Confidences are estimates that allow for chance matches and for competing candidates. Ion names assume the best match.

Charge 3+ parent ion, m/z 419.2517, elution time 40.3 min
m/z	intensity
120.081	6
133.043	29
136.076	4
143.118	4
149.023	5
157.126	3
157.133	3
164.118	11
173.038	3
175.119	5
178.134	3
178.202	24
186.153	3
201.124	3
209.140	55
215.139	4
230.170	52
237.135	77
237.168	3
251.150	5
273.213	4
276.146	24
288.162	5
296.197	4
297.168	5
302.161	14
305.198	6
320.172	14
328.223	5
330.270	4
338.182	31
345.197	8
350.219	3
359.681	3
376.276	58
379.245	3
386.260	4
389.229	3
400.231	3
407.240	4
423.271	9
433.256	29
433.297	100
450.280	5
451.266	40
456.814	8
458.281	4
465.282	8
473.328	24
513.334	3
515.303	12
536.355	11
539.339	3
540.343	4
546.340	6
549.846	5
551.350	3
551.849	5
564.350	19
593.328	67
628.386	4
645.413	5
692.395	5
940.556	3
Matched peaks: {"y2": 433.297, "b2": 237.135, "y3": 593.328, "y1": 376.276, "a2": 209.140, "tag ion": 230.170, "b4": 451.266, "b3": 338.182, "imm(C(cam))": 133.043, "b4-H2O": 433.256, "b5": 564.350, "b3-H2O": 320.172, "a5": 536.355, "a4": 423.271, "b5-H2O": 546.340, "internal TLL": 328.223, "y4": 692.395, "y3++": 297.168, "b6-H2O": 645.413, "internal TL": 215.139, "internal VT": 201.124}
Candidate: HVTLLVC[Carbamidomethyl]GK[TMT6plex] (99%)
Modifications: carbamidomethylation on C7 and a TMT 6/10/11-plex tag on K9
Calculated mass: 1254.7321 Da
Share of listed intensity explained: 70%
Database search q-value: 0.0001
From protein: Na(+)/H(+) exchange regulatory cofactor NHE-RF3 (Pdzk1, Q9JIL4)
Protein's organism: Mus musculus
Measured neutral mass: 1254.733 Da

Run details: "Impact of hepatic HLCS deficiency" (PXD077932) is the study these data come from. Derived from Mus musculus. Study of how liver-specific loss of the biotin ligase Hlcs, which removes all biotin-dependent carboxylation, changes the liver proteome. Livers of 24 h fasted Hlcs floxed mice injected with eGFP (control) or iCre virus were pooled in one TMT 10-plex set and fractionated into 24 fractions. Conditions of this sample: run type: fraction series; material: liver; genotype: Hlcs floxed; time: 24 h fasted; tmt mix: eGFP-injected control and iCre-injected Hlcs liver knockout; fraction: 4. Proteins were digested with trypsin. Measured on Orbitrap Fusion Lumos (HCD).